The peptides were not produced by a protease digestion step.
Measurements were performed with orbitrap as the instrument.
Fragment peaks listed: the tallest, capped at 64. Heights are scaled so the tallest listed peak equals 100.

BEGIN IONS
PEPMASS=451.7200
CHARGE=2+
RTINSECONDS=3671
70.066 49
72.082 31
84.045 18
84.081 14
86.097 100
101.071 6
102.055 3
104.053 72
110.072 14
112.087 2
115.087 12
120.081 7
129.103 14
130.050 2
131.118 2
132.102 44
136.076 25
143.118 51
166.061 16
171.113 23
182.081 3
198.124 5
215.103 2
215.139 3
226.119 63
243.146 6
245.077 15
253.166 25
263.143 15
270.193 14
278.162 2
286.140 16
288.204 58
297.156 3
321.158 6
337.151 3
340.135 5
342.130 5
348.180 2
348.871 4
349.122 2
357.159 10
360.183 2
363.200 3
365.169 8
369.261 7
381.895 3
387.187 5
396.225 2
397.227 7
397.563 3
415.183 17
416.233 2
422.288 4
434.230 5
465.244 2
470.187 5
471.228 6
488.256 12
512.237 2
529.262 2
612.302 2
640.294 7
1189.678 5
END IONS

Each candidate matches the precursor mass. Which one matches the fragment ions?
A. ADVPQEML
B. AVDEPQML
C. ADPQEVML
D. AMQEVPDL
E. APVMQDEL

Option B. The number of matched b and y ions is 4 for A, 8 for B, 3 for C, 1 for D and 1 for E.

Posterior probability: 98%
Marked peaks: 132.10 = y1; 263.14 = y2; 488.26 = y4; 171.11 = b2; 286.14 = b3; 415.18 = b4; 512.24 = b5; 640.29 = b6; 471.23 = y4-17; 143.12 = a2; 387.19 = a4; 612.30 = a6; 198.12 = int(PQ-28); 215.10 = int(VD); 226.12 = int(PQ); 245.08 = int(DE); 342.13 = int(DEP); 357.16 = int(PQM); 470.19 = int(DEPQ); 70.07 = P immonium; 72.08 = V immonium; 84.05 = E-18 immonium; 86.10 = L/I immonium; 101.07 = Q immonium; 102.06 = E immonium; 104.05 = M immonium